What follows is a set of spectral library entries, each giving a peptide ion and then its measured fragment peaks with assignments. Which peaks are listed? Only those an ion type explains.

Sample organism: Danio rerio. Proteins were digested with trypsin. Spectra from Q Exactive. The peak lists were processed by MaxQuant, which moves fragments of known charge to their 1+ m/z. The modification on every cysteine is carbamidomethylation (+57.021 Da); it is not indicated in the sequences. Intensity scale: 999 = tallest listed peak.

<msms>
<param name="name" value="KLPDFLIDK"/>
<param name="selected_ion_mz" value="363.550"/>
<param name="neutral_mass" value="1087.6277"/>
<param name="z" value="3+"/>
<mass_to_charge>120.081 129.102 130.086 147.113 213.087 242.186 244.129 262.140 326.172 360.155 375.223 454.266 473.238 488.308 573.339 584.306 601.333</mass_to_charge>
<intensity>999 596 653 441 182 103 66 671 39 347 473 208 46 123 109 84 103</intensity>
<label>"immonium F" "y1-18" "y1-17" "y1" "internal-PD" "b2" "y2-18" "y2" "internal-LPD" "internal-PDF" "y3" "b4" "internal-LPDF" "y4" "a5" "b5-17" "b5"</label>
</msms>
Match probability: 99%

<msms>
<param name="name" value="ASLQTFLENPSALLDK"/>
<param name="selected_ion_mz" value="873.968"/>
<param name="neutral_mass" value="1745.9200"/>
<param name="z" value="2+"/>
<mass_to_charge>101.071 120.081 129.102 147.113 173.128 201.123 212.103 229.118 230.113 242.150 244.092 254.149 262.139 375.224 400.221 483.256 488.309 630.323 743.428 857.472 986.513 1099.598 1246.665 1347.708</mass_to_charge>
<intensity>322 777 243 378 136 342 241 125 167 465 156 543 290 244 144 213 234 134 999 626 781 897 744 748</intensity>
<label>"immonium Q" "immonium F" "y1-18" "y1" "internal-SL-28" "internal-SL" "internal-NP" "internal-LD" "internal-QT" "internal-LQ" "internal-EN" "b3-18" "y2" "y3" "b4" "b5-18" "y4" "b6-18" "y7" "y8" "y9" "y10" "y11" "y12"</label>
</msms>
Match probability: 99%